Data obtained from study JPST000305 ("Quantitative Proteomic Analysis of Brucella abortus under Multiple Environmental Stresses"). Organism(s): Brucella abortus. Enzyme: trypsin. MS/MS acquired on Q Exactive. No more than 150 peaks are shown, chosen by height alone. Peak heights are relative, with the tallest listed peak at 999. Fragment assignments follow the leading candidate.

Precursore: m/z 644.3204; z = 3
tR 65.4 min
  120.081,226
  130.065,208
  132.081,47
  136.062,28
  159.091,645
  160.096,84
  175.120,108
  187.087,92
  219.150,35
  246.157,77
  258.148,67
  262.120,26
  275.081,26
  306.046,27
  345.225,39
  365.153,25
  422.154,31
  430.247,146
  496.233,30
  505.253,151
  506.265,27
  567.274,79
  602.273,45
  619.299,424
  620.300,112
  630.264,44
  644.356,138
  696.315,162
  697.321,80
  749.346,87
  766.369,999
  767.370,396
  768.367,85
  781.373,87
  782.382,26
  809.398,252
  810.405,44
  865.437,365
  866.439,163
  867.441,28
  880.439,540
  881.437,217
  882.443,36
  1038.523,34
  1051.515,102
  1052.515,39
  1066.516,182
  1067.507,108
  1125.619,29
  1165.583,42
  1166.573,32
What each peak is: 175.120 is y1+, 246.157 is y2+, 345.225 is y3+, 505.253 is y4+, 619.299 is y5+, 766.369 is y6+, 865.437 is y7+, 1051.515 is y8+, 496.233 is b4+, 567.274 is b5+, 696.315 is b6+, 809.398 is b7+, 880.439 is b8+, 1066.516 is b9+, 1165.583 is b10+, 602.273 is y5-NH3+, 749.346 is y6-NH3+, 1038.523 is a9+, 262.120 is int FN, 275.081 is int NC[Carbamidomethyl], 422.154 is int FNC[Carbamidomethyl], 120.081 is imm F, 159.091 is imm W, 160.096 is imm W isotope, 620.300 is y5+ isotope, 697.321 is b6+ isotope, 767.370 is y6+ isotope, 768.367 is y6+ 2nd isotope, 810.405 is b7+ isotope, 866.439 is y7+ isotope, 867.441 is y7+ 2nd isotope, 881.437 is b8+ isotope, 882.443 is b8+ 2nd isotope, 1052.515 is y8+ isotope
ID: VMQHAELAWVFNC[Carbamidomethyl]VAR
Est. probability: 0.99
PTMs: carbamidomethylation on C13; Formula: C86H131N25O22S2; Calculated monoisotopic mass: 1929.9342 Da; Bonds covered: 12 of 15; Protein match: Tryptophan--tRNA ligase (trpS, Q57FN2); Protein positions: 117-132; Organism: Brucella abortus; Order taken from the database: V1-H4